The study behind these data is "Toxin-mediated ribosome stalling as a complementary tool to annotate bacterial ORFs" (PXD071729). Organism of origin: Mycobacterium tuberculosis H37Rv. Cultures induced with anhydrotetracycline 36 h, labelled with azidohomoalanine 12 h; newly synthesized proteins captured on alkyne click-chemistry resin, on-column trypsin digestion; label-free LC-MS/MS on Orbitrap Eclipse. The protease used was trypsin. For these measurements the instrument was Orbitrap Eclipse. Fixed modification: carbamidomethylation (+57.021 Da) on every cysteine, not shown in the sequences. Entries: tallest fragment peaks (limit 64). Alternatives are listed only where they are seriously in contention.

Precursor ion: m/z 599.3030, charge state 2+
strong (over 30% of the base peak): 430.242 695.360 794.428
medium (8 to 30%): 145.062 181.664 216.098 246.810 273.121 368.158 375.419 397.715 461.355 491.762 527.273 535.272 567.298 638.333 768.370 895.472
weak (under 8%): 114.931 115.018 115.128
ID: SGASTVGAHPSAR
Match probability: 0.99
Bond coverage: 8 of 12
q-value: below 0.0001
Species: Mycobacterium tuberculosis
Measured neutral mass: 1196.591 Da
Stretches of unproven order: S1-G2, P10-R13
Fragment matches:
b(2) 145.062
b(3) 216.098
y(8)²⁺ 397.715
y(4) 430.242
y(10)²⁺ 491.762
y(11)²⁺ 527.273
y(5) 567.298
y(6) 638.333
y(7) 695.360
b(9) 768.370
y(8) 794.428
y(9) 895.472